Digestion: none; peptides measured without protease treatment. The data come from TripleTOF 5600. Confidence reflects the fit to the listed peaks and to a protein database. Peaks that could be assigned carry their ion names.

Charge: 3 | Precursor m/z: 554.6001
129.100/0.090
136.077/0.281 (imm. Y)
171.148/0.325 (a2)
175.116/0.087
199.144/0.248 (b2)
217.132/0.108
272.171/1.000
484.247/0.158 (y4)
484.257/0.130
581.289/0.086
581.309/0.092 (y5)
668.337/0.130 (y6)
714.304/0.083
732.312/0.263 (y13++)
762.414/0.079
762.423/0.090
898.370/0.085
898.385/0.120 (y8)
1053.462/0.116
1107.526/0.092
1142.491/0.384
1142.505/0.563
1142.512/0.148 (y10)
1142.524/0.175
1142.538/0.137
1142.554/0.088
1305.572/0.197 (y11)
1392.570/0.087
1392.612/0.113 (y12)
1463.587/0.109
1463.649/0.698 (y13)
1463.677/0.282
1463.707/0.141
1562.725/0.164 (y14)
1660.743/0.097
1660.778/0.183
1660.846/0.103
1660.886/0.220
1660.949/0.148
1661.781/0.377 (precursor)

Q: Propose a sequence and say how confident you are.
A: {"VVASYPFDDSPEHKA": "99%"}

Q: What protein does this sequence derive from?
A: Carboxypeptidase D (CPD, O75976), residues 261 to 275.

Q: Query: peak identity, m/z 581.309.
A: It is y5 at m/z 581.309: the last 5 residues (PEHKA), charge 1+.

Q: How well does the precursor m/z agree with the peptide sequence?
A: The theoretical m/z is 554.5984, which gives an error of +3.1 ppm.

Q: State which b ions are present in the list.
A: b2.